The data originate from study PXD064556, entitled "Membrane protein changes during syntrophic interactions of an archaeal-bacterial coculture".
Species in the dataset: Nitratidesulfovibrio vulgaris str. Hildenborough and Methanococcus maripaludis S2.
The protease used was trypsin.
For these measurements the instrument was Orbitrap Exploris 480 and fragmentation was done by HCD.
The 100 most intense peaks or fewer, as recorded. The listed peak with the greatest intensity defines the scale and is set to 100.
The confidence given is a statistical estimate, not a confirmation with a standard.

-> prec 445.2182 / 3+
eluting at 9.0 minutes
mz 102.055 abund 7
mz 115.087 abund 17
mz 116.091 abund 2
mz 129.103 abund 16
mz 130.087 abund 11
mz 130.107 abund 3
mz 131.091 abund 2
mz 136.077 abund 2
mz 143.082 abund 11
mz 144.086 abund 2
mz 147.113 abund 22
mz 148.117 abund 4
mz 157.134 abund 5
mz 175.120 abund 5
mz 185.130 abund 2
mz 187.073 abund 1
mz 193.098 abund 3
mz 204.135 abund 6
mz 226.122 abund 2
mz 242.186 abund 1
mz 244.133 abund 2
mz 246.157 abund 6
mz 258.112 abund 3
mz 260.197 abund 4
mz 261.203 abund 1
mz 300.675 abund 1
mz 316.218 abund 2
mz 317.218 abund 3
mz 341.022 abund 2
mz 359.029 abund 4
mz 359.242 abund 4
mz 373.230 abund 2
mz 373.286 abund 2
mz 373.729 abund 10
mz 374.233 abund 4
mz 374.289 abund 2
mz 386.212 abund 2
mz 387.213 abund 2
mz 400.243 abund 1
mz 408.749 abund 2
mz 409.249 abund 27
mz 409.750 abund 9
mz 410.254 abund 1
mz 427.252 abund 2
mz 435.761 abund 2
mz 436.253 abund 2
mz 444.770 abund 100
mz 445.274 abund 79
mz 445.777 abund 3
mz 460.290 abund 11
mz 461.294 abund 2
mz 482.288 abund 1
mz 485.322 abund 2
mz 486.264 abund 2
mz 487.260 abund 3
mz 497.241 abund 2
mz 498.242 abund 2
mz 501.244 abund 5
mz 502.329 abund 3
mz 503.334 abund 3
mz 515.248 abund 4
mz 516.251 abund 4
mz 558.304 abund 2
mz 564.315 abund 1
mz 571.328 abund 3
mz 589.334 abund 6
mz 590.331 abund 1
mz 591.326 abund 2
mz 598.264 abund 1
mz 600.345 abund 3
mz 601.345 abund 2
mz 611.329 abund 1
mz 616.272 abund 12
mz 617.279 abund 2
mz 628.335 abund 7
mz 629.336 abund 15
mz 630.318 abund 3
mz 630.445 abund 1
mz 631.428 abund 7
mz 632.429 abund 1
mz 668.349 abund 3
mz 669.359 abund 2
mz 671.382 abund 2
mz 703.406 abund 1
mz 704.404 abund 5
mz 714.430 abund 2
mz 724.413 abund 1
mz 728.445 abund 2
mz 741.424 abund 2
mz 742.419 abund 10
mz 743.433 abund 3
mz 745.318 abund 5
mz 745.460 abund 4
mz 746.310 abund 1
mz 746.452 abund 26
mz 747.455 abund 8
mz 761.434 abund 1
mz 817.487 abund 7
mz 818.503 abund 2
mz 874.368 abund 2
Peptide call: ARGTDDEETIAR 99%
Mods: none; Elemental formula: C52H88N18O23; Monoisotopic mass: 1332.6270 Da; Precursor mass error: +4.3 ppm; Matched intensity: 11%; Neutral mass: 1332.633 Da; Residues the ladder does not order: A1-T4
Matched peaks:
175.120 → y1
246.157 → y2
359.242 → y3
460.290 → y4
589.334 → y5
386.212 → b4
501.244 → b5
616.272 → b6
745.318 → b7
571.328 → y5-H2O
598.264 → b6-H2O
102.055 → immonium E
461.294 → y4 isotope
617.279 → b6 isotope
Likely co-fragmented peptide: AADKEILK, charge 2, m/z 444.27; its peaks: b2 143.082, y1 147.113, b3 258.112, y2 260.197, y4 502.329, b5 515.248, b6 628.335